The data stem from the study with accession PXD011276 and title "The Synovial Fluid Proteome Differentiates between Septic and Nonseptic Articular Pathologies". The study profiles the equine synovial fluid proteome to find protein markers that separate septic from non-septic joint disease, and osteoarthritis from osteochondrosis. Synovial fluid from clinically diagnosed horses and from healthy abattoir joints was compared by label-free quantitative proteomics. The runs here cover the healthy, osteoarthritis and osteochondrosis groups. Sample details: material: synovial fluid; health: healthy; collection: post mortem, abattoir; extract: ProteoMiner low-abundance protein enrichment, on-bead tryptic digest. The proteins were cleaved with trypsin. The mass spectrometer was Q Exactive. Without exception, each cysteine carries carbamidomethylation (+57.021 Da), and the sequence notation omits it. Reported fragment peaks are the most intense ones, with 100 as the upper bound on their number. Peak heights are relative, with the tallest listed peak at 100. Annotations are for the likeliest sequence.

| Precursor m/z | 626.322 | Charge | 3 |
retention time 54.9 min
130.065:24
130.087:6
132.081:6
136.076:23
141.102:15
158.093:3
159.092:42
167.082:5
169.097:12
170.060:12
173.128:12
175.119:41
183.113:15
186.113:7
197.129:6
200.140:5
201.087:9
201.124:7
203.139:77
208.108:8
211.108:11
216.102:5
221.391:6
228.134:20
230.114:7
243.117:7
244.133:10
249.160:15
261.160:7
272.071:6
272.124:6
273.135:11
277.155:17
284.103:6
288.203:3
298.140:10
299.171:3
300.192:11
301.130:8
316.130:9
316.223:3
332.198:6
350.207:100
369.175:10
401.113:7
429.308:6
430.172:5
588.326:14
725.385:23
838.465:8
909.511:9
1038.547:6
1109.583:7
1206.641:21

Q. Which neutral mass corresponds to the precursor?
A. Using (m/z − 1.00728) × 3, the mass is 1875.944 Da.

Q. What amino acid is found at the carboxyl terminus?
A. Arginine, i.e. R.

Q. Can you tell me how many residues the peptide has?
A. Peptide length = 15 residues.

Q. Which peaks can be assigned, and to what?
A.
159.092 imm. W
175.119 y1
725.385 y5
1206.641 y10
228.134 b2
588.326 y4
211.108 b2-17
369.175 int PAEA
298.140 int PAE
909.511 y7
838.465 y6
1109.583 y9
272.124 int AEA
1038.547 y8
200.140 a2
430.172 int NWE
288.203 y2
158.093 y1-17

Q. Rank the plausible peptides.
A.
* INWEQPAEAIHNWIR | 99%

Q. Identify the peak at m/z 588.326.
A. It is y4 at m/z 588.326: the last 4 residues (NWIR), charge 1+.

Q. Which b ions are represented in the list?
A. b2.